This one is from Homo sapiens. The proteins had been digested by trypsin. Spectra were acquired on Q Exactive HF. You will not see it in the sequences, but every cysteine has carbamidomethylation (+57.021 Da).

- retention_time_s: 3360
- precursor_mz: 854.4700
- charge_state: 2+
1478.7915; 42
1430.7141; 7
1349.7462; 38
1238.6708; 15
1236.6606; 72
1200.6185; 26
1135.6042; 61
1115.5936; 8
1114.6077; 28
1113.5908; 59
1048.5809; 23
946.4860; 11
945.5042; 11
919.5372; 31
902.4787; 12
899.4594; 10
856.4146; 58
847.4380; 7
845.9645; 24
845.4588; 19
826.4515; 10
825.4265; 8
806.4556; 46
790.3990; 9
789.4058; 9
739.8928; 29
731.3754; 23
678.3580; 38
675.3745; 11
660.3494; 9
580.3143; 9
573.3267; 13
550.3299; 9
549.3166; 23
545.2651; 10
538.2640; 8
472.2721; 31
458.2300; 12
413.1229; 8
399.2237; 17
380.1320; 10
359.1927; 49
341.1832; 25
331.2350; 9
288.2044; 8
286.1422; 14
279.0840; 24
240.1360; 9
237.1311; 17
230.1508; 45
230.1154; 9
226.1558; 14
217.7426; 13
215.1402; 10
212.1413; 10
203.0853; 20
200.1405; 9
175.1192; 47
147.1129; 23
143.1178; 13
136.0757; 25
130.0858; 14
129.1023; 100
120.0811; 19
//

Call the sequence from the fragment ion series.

Given a precursor m/z of 854.4700 and a charge of 2+, the neutral mass equals 1706.925 Da.

Stepping through the y ions from the C-terminus, beginning from water plus a proton (19.018):
y1 175.1192: +156.1014 = R
y2 288.2044: +113.0852 = L/I
y4 549.3166: +261.1122 = a gap (could be F + N, in either order)
y5 678.3580: +129.0414 = E
y6 806.4556: +128.0976 = K
y7 919.5372: +113.0816 = L/I
y8 1048.5809: +129.0437 = E
y9 1135.6042: +87.0233 = S
y10 1236.6606: +101.0564 = T
y11 1349.7462: +113.0856 = L/I
y12 1478.7915: +129.0453 = E
What is left from the last y ion to MH+: 229.14 = a gap (could be K + T, in either order)

b series | from N-terminus | start H+ (1.007):
b2 230.1508: +229.1435 = a gap (could be K + T, in either order)
b3 359.1927: +129.0419 = E
b4 472.2721: +113.0794 = L/I
b5 573.3267: +101.0546 = T
b6 660.3494: +87.0227 = S
b7 789.4058: +129.0564 = E
b8 902.4787: +113.0729 = L/I

Result: [gap 229.1435]ELTSELKE[gap 261.1122]LR, incomplete where a mass is shown. Read L as L or I.

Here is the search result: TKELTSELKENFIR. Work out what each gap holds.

Gap 229.1435 -> TK (229.143)
Gap 261.1122 -> NF (261.111)
Peptide mass: 1706.920 Da (calculated).

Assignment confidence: secure
Peak labels: F immonium 120.0811; y1 175.1192; b2-H2O 212.1413; internal LT 215.1402; b2 230.1508; y2 288.2044; b3-H2O 341.1832; b3 359.1927; b4 472.2721; y4 549.3166; b5 573.3267; b10 2+ 580.3143; b6 660.3494; y11 2+ 675.3745; y5 678.3580; y12-NH3 2+ 731.3754; y12 2+ 739.8928; b7 789.4058; y6 806.4556; precursor-H2O 2+ 845.4588; precursor-NH3 2+ 845.9645; b8 902.4787; y7 919.5372; y8 1048.5809; y9 1135.6042; y10 1236.6606; y11 1349.7462; y12 1478.7915